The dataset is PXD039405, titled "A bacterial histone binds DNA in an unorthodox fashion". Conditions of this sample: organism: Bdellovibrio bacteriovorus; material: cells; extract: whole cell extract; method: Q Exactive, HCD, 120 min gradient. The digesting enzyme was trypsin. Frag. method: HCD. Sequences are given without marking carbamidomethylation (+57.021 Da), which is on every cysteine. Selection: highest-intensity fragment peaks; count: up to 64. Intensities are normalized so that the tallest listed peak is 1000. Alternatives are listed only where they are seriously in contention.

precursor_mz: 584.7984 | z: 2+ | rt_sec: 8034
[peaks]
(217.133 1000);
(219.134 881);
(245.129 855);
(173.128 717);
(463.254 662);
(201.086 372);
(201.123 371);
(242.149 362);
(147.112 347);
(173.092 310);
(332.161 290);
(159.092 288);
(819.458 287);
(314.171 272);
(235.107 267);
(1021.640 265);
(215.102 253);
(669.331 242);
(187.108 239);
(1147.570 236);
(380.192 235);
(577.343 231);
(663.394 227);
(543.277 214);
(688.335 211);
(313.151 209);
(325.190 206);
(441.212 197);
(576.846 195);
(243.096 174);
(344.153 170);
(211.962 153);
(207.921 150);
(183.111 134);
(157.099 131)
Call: AELQTYPFSI (confidence 0.99)
Modifications: none
Chemical formula: C55H81N11O17
Calculated mass: 1167.5812 Da
Precursor mass error: +0.9 ppm
Share of listed intensity explained: 32%
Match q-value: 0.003
From protein: Histidine--tRNA ligase (hisS, P60913)
Organism: Bdellovibrio bacteriovorus
Precursor neutral mass: 1167.582 Da
Stretches of unproven order: A1-E2, Q4-T5, P7-F8, S9-I10
Fragment annotation: 173.092 a2 | 201.086 b2 | 201.123 y2-H2O | 219.134 y2 | 314.171 b3 | 332.161 int. PFS | 463.254 y4 | 543.277 b5 | 688.335 b6-H2O